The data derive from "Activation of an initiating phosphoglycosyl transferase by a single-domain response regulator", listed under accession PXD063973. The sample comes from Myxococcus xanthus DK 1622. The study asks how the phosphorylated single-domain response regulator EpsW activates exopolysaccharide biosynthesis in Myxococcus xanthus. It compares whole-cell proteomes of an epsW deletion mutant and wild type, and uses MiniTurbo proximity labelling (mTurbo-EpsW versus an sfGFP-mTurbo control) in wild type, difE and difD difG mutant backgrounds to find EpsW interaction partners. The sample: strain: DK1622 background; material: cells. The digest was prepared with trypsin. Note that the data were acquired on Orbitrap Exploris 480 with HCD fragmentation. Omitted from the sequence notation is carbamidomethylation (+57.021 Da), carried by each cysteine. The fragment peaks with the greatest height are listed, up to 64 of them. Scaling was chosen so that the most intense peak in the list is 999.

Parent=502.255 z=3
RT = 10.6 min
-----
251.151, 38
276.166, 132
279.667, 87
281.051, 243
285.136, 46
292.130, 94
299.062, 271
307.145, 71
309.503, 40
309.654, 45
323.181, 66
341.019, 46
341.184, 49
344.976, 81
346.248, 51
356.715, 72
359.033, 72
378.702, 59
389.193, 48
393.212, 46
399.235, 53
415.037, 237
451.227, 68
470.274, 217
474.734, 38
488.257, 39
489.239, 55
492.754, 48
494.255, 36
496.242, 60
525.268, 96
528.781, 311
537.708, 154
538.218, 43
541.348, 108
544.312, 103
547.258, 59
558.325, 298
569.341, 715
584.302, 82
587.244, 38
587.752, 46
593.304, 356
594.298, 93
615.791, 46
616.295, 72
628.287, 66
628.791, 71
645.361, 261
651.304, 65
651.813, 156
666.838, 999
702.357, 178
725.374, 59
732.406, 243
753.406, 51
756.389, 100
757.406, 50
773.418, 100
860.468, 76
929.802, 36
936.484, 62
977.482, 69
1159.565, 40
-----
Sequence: TAFESQEGRPVQR
Probability: 90%
Modifications: none
Elemental formula: C63H101N21O22
Calculated mass: 1503.7430 Da
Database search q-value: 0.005
Protein match: Non-ribosomal peptide synthase (MXAN_4601, Q1D3K4)
Location: 2872-2884
Species: Myxococcus xanthus
Residues the ladder does not order: S5-E7, G8-R13
Identified fragments:
ion	m/z
y6++	356.715
y9++	528.781
y10-H2O++	584.302
y10++	593.304
y11++	666.838
y12++	702.357
Another precursor seems to contribute: RIEAVYQSPDKAK (3+), giving y3 346.248, b3 399.235, b4 470.274, y5 558.325, b5 569.341, y6 645.361, b6 732.406, y7 773.418, b7 860.468, y8 936.484